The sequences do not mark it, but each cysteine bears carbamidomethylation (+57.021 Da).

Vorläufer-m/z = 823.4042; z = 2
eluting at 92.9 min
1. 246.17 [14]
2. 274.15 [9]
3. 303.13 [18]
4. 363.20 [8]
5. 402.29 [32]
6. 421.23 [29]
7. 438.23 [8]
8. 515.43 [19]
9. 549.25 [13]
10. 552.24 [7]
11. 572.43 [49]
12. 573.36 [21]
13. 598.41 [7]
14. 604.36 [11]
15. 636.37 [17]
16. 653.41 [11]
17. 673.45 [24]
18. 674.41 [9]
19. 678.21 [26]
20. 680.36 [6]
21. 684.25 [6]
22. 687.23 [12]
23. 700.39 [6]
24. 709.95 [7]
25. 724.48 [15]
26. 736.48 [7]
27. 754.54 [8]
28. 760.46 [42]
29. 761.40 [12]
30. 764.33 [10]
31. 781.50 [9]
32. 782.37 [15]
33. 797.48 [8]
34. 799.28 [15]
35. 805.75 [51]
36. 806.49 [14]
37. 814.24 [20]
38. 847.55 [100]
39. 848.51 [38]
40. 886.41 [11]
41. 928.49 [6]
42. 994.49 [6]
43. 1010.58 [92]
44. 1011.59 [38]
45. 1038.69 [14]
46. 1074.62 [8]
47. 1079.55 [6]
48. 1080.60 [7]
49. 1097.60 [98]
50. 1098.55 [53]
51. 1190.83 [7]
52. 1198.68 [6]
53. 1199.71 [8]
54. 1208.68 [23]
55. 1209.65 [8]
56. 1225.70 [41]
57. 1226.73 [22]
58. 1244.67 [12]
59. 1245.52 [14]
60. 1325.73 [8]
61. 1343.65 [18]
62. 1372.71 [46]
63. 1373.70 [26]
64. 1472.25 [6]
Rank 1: CIFQSYSSTGLVQR
Match probability: 0.99
Monoisotopic mass: 1644.7930 Da
Error: +0.5 ppm
Backbone bonds with an ion: 11 of 13
Protein match: Choline transporter-like protein (SLC44A4, A0A8I3NPI6)
Residues: 422-435
Protein's organism: Canis lupus
Neutral mass: 1644.794 Da
Stretches of unproven order: C1-I2, Q13-R14
Identified fragments:
246.17: a2
274.15: b2
303.13: y2
402.29: y3
421.23: b3
515.43: y4
549.25: b4
572.43: y5
573.36: y5 isotope
604.36: y11-H2O++
636.37: b5
673.45: y6
674.41: y6 isotope
687.23: y12++
760.46: y7
761.40: y7 isotope
781.50: b6-H2O
782.37: b6-NH3
799.28: b6
814.24: precursor-H2O++
847.55: y8
848.51: y8 isotope
886.41: b7
1010.58: y9
1011.59: y9 isotope
1074.62: b9
1079.55: y10-H2O
1080.60: y10-NH3
1097.60: y10
1098.55: y10 isotope
1208.68: y11-NH3
1209.65: y11-NH3 isotope
1225.70: y11
1226.73: y11 isotope
1244.67: b11
1325.73: b12-H2O
1343.65: b12
1372.71: y12
1373.70: y12 isotope

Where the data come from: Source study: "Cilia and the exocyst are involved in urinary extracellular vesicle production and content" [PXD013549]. This sample is of Canis lupus familiaris origin. Sample details: strain: MDCK; material: extracellular vesicles from conditioned medium; medium: MEM with 5% exosome-depleted FBS; extract: ultracentrifugation pellet, tryptic digest. Cleaved with trypsin. Recorded on LTQ Orbitrap Elite. Fragment tolerance: 0.5 m/z.